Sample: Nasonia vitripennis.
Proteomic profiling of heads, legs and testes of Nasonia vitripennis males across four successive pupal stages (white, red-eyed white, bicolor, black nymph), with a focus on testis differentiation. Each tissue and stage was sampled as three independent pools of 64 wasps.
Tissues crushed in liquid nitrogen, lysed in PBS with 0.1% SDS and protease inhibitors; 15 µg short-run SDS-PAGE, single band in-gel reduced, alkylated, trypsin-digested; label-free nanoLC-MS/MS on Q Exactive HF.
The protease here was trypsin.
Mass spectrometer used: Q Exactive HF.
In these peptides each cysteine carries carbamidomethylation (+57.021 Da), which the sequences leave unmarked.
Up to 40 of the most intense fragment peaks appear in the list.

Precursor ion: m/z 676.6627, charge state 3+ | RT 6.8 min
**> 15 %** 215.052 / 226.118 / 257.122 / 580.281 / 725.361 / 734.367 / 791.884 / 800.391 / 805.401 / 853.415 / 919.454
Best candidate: (ac)-SGNKPQAQQQNASDQKEK (good)
Theoretical neutral mass: 2026.9668 Da; Intensity explained: 91%; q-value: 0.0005; Observed mass: 2026.966 Da; Order not shown by the fragments: S1-K4, P5-A7, S13-K18
Peak assignments: 734.367 [y6], 805.401 [y7], 919.454 [y8], 800.391 [y14^2+], 725.361 [b7], 853.415 [b8], 791.884 [y14-17^2+], 226.118 [internal PQ], 257.122 [internal QQ]